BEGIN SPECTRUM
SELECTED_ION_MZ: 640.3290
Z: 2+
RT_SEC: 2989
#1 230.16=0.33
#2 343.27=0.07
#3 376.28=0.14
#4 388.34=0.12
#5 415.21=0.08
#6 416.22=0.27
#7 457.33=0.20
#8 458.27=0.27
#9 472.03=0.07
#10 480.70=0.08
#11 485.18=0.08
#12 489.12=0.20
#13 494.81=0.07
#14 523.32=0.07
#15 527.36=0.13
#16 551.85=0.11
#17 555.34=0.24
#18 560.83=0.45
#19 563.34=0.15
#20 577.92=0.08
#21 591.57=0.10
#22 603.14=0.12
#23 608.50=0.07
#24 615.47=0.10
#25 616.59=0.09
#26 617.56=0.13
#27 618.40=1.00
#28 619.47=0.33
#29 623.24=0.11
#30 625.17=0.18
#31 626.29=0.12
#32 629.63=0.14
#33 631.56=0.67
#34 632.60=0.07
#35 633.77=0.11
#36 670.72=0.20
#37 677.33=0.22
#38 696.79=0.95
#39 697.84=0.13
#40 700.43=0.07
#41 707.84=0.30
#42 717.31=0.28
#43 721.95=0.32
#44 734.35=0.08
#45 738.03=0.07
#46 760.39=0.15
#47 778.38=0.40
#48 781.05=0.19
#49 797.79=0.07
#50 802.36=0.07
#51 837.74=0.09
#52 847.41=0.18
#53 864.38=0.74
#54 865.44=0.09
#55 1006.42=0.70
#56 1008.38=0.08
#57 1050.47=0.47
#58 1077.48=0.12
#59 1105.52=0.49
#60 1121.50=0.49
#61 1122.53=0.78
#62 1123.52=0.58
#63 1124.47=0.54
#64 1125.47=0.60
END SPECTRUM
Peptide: (+229.16)-WFNTC(+125.05)VR (prob. 0.99)
Chemical formula: C56[13C]4H87N14[15N]O14S
Calculated mass: 1278.6382 Da
Precursor mass error: +4.1 ppm
Explained intensity: 29%
Bonds covered: 6 of 6
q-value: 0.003
Protein match: Valine--tRNA ligase (Vars1, Q9Z1Q9)
Location: 190-196
Taxon: Mus musculus
Residues whose order the peaks leave open: none
Annotated peaks:
y6: 864.38
b5: 1006.42
p-H2O^2: 631.56
b6: 1105.52
b4: 778.38
y5: 717.31
b1: 416.22
b3: 677.33
b2: 563.34
b4-H2O: 760.39
y4: 603.14
a6: 1077.48
a1: 388.34
y6 isotope: 865.44
y3-NH3: 485.18
y5-NH3: 700.43

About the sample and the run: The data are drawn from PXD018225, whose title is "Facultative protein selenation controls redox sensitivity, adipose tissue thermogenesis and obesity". The sample derives from Mus musculus. Enzymatic digestion was performed using trypsin. Fragment spectra were generated by CID and measured on LTQ Orbitrap Velos. Fragment tolerance: 0.5 m/z.